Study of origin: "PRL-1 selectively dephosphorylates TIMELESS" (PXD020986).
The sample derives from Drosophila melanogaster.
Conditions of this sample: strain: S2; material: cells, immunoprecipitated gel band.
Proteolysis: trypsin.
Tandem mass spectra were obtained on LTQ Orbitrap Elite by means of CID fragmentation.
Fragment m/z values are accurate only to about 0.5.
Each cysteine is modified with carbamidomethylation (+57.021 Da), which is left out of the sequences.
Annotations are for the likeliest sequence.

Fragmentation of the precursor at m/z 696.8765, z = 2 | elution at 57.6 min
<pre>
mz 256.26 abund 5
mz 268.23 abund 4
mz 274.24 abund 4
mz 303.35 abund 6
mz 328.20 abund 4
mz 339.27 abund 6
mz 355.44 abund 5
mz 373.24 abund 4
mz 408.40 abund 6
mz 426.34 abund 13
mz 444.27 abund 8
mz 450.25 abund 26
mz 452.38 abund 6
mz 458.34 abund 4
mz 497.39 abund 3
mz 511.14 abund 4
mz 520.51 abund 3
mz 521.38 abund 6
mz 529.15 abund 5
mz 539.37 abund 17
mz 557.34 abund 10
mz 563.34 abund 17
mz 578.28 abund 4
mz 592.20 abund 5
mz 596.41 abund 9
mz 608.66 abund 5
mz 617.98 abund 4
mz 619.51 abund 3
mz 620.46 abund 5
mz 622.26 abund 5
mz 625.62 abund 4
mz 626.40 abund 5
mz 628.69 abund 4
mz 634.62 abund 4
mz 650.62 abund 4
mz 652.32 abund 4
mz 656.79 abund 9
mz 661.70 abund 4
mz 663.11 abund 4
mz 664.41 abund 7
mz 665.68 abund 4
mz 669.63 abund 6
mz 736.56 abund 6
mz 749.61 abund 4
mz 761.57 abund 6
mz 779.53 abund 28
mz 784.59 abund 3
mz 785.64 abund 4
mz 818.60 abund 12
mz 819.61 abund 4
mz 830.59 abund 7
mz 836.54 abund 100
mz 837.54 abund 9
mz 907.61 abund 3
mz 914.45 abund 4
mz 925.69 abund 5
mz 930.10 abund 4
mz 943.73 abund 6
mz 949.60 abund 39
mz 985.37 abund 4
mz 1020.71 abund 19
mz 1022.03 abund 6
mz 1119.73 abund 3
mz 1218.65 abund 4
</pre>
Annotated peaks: y2 (303.35) | y3 (450.25) | y4 (563.34) | y5 (664.41) | y6 (779.53) | y7 (836.54) | y8 (949.60) | y9 (1020.71) | y10 (1119.73) | b3 (274.24) | b4 (373.24) | b5 (444.27) | b6 (557.34) | b9 (830.59) | b10 (943.73) | y6-H2O (761.57) | y7-H2O (818.60) | b3-H2O (256.26) | b4-H2O (355.44) | b5-H2O (426.34) | b6-H2O (539.37) | b7-H2O (596.41) | b10-H2O (925.69) | y7 13C (837.54)
Sequences that fit:
  SSVVALGDTLFQR, 0.99
Mods: none
Formula: C61H101N17O20
Mass error: -1.7 ppm
Matched intensity: 67%
Cleavages seen: 9 of 12
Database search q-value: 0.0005
Protein: Secretory 16, isoform I (Sec16, X2JEM2)
Protein positions: 1483-1495
Order not fixed by the main ion series: S1-V3, Q12-R13